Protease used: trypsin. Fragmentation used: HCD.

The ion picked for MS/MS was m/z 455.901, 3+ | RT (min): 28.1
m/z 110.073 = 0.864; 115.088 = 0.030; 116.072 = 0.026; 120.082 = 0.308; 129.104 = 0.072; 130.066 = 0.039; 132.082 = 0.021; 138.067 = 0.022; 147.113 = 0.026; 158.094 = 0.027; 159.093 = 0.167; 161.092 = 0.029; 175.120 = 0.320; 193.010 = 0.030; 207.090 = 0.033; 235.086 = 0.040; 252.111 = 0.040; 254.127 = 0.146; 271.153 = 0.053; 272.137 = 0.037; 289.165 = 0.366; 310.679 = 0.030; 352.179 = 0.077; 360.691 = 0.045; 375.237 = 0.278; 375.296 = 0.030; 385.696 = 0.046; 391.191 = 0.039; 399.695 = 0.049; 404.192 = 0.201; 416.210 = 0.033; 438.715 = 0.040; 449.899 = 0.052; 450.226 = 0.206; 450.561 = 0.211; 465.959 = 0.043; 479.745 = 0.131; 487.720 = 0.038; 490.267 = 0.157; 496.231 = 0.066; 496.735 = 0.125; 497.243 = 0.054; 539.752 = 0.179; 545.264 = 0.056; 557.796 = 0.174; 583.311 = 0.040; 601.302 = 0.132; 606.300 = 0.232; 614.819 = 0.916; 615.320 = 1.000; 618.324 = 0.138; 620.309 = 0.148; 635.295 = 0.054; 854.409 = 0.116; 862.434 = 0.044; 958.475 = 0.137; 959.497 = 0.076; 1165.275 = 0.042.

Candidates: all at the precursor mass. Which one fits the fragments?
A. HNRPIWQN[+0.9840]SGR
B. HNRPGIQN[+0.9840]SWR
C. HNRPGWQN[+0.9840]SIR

C

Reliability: 99%
Explained peaks: 110.07 (immonium H), 158.09 (y1-NH3), 159.09 (immonium W), 175.12 (y1), 235.09 (b2-NH3), 252.11 (b2), 271.15 (internal NR), 375.24 (y3), 391.19 (b3-NH3), 438.72 (b7 2+), 449.90 (p-H2O 3+), 450.23 (p-NH3 3+), 450.56 (p-NH3 3+ M+1), 479.75 (y8 2+), 487.72 (b8-NH3 2+), 490.27 (y4), 496.23 (b8 2+), 539.75 (b9 2+), 545.26 (b5-NH3), 557.80 (y9 2+), 601.30 (y5-NH3), 606.30 (y10-NH3 2+), 614.82 (y10 2+), 615.32 (y10 2+ M+1), 618.32 (y5), 958.48 (y8)